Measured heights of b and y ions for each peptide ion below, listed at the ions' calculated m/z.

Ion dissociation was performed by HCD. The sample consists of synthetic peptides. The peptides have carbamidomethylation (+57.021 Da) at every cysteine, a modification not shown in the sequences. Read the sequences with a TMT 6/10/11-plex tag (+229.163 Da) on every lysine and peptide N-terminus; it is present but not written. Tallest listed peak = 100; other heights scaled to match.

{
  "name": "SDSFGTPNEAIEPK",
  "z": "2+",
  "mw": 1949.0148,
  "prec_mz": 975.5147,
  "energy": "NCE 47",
  "mz_values": [317.202,376.276,432.229,473.328,519.261,602.371,666.330,715.455,723.351,824.399,1035.495,1164.537],
  "intensity_values": [26,34,100,76,43,4,21,1,34,16,3,3],
  "assignment": ["b1+","y1+","b2+","y2+","b3+","y3+","b4+","y4+","b5+","b6+","b8+","b9+"]
}

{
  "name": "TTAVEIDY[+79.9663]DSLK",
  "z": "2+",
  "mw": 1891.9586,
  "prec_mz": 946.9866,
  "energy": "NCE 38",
  "mz_values": [331.218,376.276,432.266,489.360,503.303,576.392,602.371,691.419,731.414,844.498,934.448,959.525,1049.475,1162.559,1202.554,1291.602,1317.581,1390.670,1404.613,1461.708],
  "intensity_values": [45,100,45,25,82,96,61,14,75,19,24,31,15,11,3,5,9,5,2,2],
  "assignment": ["b1+","y1+","b2+","y2+","b3+","y3+","b4+","y4+","b5+","b6+","y5+","b7+","y6+","y7+","b8+","y8+","b9+","y9+","b10+","y10+"]
}

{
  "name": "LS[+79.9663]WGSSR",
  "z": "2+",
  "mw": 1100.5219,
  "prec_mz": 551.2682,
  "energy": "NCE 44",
  "mz_values": [175.119,262.151,343.254,349.183,406.204,592.284],
  "intensity_values": [100,17,62,7,28,30],
  "assignment": ["y1+","y2+","b1+","y3+","y4+","y5+"]
}

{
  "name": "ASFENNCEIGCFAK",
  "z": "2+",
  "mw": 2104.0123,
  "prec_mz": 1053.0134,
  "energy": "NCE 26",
  "mz_values": [301.207,376.276,388.239,447.313,535.308,594.381,664.350,754.412,778.393,811.433,892.436,902.913,924.517,1181.509,1213.591,1294.594,1327.634,1351.615,1441.677,1511.646,1570.719,1658.714,1729.751,1804.820],
  "intensity_values": [41,82,13,39,31,39,56,11,14,100,29,11,53,60,28,87,11,9,43,13,30,11,40,40],
  "assignment": ["b1+","y1+","b2+","y2+","b3+","y3+","b4+","y4+","b5+","y5+","b6+","y13++","y6+","b8+","y8+","b9+","y9+","b10+","y10+","b11+","y11+","b12+","b13+","y13+"]
}

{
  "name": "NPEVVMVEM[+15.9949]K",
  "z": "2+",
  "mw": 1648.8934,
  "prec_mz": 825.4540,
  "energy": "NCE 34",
  "mz_values": [344.213,376.276,441.266,523.311,570.308,652.354,653.851,669.377,751.422,768.445,882.463,899.486,981.531,998.554,1080.599,1127.597,1306.695],
  "intensity_values": [100,16,3,6,25,9,3,27,7,30,9,18,5,12,2,9,10],
  "assignment": ["b1+","y1+","b2+","y2+","b3+","y3+","y9++","b4+","y4+","b5+","y5+","b6+","y6+","b7+","y7+","b8+","y9+"]
}

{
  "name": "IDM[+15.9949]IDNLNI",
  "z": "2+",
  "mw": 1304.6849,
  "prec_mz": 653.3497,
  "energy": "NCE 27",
  "mz_values": [132.102,246.145,343.254,359.229,458.281,588.299,605.317,718.401,833.428,947.471,1060.555,1174.598],
  "intensity_values": [7,78,3,7,9,9,40,61,45,100,81,10],
  "assignment": ["y1+","y2+","b1+","y3+","b2+","y5+","b3+","b4+","b5+","b6+","b7+","b8+"]
}